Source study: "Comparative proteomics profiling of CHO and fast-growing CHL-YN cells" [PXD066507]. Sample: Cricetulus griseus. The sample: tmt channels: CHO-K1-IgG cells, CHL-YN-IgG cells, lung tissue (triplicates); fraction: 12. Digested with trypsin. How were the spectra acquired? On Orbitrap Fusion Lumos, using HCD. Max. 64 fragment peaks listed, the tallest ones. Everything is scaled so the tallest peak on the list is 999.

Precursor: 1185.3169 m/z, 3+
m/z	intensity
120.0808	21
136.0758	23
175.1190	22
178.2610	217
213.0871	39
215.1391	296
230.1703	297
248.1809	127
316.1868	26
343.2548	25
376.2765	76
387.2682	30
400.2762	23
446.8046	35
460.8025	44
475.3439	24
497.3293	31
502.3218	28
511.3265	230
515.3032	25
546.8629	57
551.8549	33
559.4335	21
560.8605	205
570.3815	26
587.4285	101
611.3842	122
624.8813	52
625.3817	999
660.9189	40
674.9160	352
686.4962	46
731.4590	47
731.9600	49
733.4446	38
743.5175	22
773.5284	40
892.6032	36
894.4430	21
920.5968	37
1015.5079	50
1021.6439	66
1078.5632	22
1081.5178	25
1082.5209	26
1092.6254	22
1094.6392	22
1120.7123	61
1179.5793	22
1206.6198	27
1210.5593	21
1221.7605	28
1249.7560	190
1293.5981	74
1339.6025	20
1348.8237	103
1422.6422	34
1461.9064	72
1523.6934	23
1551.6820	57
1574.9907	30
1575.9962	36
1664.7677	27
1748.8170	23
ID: [TMT6plex]-K[TMT6plex]VSFTVEVLLPDEGMQK[TMT6plex]YDEELTPV 0.99
Formula: C153[13C]12H264N31[15N]3O49S; Calculated monoisotopic mass: 3552.9246 Da; Precursor error: +1.2 ppm; Explained intensity: 71%; Measured neutral mass: 3552.929 Da
Labelled peaks: b7^2+ = 625.3817; b8^2+ = 674.9160; cleaved tag = 230.1703; y2 = 215.1391; b5^2+ = 511.3265; b6^2+ = 560.8605; b7 = 1249.7560; b8 = 1348.8237; b1 = 587.4285; b9 = 1461.9064; b5 = 1021.6439; b6 = 1120.7123; b9^2+ M+1 = 731.9600; b9^2+ = 731.4590; b2 = 686.4962; b4^2+ = 460.8025; b3 = 773.5284; internal PD = 213.0871; b4 = 920.5968; b10 M+1 = 1575.9962; a4 = 892.6032; b6-H2O^2+ = 551.8549; b10 = 1574.9907; b3^2+ = 387.2682; b5-H2O^2+ = 502.3218; a7 = 1221.7605; y3 = 316.1868; immonium Y = 136.0758; immonium F = 120.0808; a1 = 559.4335